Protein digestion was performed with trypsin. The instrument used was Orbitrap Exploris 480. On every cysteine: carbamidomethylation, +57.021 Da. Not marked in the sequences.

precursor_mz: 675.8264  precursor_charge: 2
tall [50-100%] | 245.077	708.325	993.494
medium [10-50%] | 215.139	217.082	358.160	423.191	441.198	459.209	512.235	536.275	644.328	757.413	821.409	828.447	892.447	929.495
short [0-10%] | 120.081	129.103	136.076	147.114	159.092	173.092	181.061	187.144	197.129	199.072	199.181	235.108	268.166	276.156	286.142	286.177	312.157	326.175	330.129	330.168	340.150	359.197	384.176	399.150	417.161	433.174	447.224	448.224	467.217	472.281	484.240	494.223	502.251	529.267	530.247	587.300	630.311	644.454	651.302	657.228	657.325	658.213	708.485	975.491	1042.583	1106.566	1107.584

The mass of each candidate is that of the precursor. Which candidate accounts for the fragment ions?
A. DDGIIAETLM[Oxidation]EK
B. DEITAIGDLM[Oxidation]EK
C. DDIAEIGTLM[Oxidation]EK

Candidate B. How many b and y ions does each candidate match? 4 for A, 13 for B and 4 for C.

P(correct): 0.99
Identified fragments:
  129.103 y1-H2O+
  147.114 y1+
  173.092 TA internal
  187.144 IT-CO internal
  197.129 IT-H2O internal
  215.139 IT internal
  217.082 a2+
  245.077 b2+
  268.166 ITA-H2O internal
  276.156 y2+
  286.142 IGD internal
  286.177 ITA internal
  330.168 a3+
  340.150 b3-H2O+
  358.160 b3+
  423.191 y3+
  433.174 GDLM[Oxidation] internal
  441.198 b4-H2O+
  459.209 b4+
  502.251 a5+
  512.235 b5-H2O+
  530.247 b5+
  536.275 y4+
  587.300 y5-CH4SO+
  644.328 y6-CH4SO+
  651.302 y5+
  708.325 y6+
  757.413 y7-CH4SO+
  821.409 y7+
  828.447 y8-CH4SO+
  892.447 y8+
  929.495 y9-CH4SO+
  975.491 y9-H2O+
  993.494 y9+
  1042.583 y10-CH4SO+